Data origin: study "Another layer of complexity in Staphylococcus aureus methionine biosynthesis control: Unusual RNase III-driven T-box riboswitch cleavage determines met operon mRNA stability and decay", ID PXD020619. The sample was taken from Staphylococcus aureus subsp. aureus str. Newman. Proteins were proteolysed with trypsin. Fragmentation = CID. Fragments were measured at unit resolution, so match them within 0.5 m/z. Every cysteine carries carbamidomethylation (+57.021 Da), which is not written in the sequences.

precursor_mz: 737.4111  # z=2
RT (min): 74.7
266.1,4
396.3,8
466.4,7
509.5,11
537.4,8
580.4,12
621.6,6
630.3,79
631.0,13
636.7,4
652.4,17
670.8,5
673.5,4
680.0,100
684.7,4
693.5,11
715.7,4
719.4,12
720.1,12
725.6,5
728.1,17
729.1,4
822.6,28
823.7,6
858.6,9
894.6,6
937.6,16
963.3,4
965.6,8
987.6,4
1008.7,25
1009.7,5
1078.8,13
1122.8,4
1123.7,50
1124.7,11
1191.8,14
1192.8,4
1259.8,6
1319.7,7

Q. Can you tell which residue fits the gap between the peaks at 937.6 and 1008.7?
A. Subtraction gives 71.1, which matches the residue mass of alanine (A) (71.0).

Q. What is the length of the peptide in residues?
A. The peptide has 13 residues.

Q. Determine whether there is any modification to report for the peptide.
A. Yes. Modification(s): a heavy SILAC label on K3 and a heavy SILAC label on K13.

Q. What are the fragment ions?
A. 396.3 -> y3 +IQK(+8.01), 509.5 -> y4 +L, 580.4 -> y5 +A, 693.5 -> y6 +I, 822.6 -> y7 +E, 937.6 -> y8 +D, 1008.7 -> y9 +A, 1123.7 -> y10 +D, 1259.8 -> y11 +K(+8.01), 630.3 -> y11 2+, 680.0 -> y12 2+ +V, 466.4 -> b4, 537.4 -> b5 +A, 652.4 -> b6 +D, 894.6 -> b8 +EI, 965.6 -> b9 +A, 1078.8 -> b10 +L, 1191.8 -> b11 +I, 1319.7 -> b12 +Q, 621.6 -> y11-H2O 2+, 823.7 -> y7 isotope, 1009.7 -> y9 isotope, 1124.7 -> y10 isotope, 1192.8 -> b11 isotope

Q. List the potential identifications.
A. DVK(+8.01)DADEIALIQK(+8.01)
Conf.: confident

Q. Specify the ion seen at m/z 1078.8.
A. m/z 1078.8: b10, the first 10 residues (DVKDADEIAL), charge 1+.

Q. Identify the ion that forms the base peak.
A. The ion at m/z 680.0 is y12 2+, corresponding to the last 12 residues (VKDADEIALIQK), charge 2+.

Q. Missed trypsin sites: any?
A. There are none.